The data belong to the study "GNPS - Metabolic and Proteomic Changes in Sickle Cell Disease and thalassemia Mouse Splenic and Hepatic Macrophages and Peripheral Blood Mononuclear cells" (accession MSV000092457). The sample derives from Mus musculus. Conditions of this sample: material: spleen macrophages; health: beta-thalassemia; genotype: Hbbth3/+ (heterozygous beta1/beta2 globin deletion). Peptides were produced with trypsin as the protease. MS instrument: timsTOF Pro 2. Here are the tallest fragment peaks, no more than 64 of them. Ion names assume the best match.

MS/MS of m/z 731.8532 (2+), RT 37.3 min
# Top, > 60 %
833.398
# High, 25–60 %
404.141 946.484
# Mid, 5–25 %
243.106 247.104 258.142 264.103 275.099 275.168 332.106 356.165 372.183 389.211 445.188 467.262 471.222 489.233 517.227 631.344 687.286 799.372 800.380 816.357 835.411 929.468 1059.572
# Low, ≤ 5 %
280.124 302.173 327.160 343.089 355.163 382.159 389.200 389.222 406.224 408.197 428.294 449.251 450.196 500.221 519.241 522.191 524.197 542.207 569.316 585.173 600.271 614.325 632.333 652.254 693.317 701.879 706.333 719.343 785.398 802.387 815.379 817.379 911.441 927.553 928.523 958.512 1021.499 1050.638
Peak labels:
y2+ +QK: 275.168
y3+ +N: 389.211
y5+ +EL: 631.344
y7+ +SD: 833.398
y8+ +L: 946.484
y9+ +L: 1059.572
b2+ +[-18.0106]-EY: 275.099
b3+ +E: 404.141
b4+ +L: 517.227
y2-NH3+: 258.142
y3-NH3+: 372.183
y5-NH3+: 614.325
y7-H2O+: 815.379
y7-NH3+: 816.357
y7-H2O++: 408.197
y8-NH3+: 929.468
a2+: 247.104
a4+: 489.233
int. NQ: 243.106
int. SDE: 332.106
int. LSDE: 445.188
Potential peptides:
* [-18.0106]-EYELLSDELNQK (prob. 0.75)
* other (prob. 0.25)
Observed mass: 1461.692 Da